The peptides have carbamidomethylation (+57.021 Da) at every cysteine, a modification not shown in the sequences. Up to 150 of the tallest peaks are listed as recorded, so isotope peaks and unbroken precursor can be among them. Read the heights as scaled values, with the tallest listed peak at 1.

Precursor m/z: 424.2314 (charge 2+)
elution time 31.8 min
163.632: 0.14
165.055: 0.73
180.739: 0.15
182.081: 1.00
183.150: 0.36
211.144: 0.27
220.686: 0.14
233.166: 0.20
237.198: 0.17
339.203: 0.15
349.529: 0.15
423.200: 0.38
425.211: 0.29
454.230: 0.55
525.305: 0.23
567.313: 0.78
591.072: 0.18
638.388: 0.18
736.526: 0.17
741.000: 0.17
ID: NPELLVY
ID confidence: 0.98
Modifications: none | Formula: C40H62N8O12 | Calculated mass: 846.4487 Da | Share of listed intensity explained: 36% | Bond coverage: 3 of 6 | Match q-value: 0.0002 | Protein match: Uncharacterized protein LOC104245526 (LOC104245526, A0A1U7Y5P7) | Position in protein: 139-145 | Observed mass: 846.448 Da | Order taken from the database: N1-L4
Peak assignments:
y1 182.081
b4 454.230
b5 567.313

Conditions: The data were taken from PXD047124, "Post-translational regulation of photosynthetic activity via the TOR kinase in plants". Derived from Nicotiana benthamiana. Sample conditions: material: leaf; treatment: biotin labelling; extract: streptavidin enrichment of biotinylated proteins. The digesting enzyme was trypsin. MS2 spectra: HCD, acquired on Q Exactive.